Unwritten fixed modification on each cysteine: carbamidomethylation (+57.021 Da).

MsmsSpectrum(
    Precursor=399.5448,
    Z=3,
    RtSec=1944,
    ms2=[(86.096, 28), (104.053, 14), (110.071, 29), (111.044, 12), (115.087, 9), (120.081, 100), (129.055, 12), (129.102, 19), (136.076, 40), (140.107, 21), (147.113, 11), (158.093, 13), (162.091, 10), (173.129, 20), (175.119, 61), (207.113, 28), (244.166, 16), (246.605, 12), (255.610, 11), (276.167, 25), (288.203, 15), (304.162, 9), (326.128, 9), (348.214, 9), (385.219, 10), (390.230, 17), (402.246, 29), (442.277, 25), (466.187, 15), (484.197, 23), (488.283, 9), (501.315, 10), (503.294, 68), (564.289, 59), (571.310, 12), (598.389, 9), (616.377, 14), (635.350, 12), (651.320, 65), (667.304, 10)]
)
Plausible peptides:
- MGHSAPLTNIR 99%
Modifications: none | Elemental formula: C50H85N17O15S | Calculated monoisotopic mass: 1195.6132 Da | Explained intensity: 37% | Bonds covered: 7 of 10 | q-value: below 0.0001 | Protein: WD repeat-containing protein 36 (WDR36, Q8NI36) | Residues: 320-330
Fragment annotation:
- y1, 175.119
- y2, 288.203
- y3, 402.246
- y4, 503.294
- y5, 616.377
- b3, 326.128
- b5, 484.197
- y1-NH3, 158.093
- y3-NH3, 385.219
- y6-H2O++, 348.214
- b5-H2O, 466.187
- imm L/I, 86.096
- imm M, 104.053
- imm H, 110.071

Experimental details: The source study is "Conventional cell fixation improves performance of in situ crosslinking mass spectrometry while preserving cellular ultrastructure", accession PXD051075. Organisms in this study: Escherichia coli and Homo sapiens. Cleaved with trypsin. The fragmentation method was HCD, and the measurements were made on Orbitrap Eclipse.